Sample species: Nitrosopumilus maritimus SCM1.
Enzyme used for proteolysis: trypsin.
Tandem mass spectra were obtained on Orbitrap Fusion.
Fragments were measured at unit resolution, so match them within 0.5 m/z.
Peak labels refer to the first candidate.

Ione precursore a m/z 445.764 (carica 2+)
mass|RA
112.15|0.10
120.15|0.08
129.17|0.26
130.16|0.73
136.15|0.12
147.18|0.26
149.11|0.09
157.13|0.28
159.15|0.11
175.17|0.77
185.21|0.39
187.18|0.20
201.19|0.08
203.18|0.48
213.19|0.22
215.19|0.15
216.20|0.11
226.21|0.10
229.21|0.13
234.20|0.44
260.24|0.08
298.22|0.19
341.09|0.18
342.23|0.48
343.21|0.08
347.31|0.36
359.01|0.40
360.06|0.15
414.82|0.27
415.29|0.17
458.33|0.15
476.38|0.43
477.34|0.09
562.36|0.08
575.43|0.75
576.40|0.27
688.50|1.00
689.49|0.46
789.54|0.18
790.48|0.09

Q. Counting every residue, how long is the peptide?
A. Number of residues: 8.

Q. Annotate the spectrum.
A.
688.50,y6
175.17,a2
575.43,y5
130.16,y1-NH3
203.18,b2
689.49,y6 isotope
234.20,y2
476.38,y4
185.21,b2-H2O
347.31,y3
576.40,y5 isotope
129.17,y1-H2O
147.18,y1
298.22,b3-H2O
789.54,y7
415.29,b4
458.33,y4-H2O
477.34,y4 isotope
790.48,y7 isotope

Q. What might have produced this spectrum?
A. TTLVEISK - 99%

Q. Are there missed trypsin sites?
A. Missed sites: 0.

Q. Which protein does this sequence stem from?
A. Protein GrpE (Nmar_0095, A9A134), residues 176 to 183.

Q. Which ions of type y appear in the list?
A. y1, y2, y3, y4, y5, y6 and y7.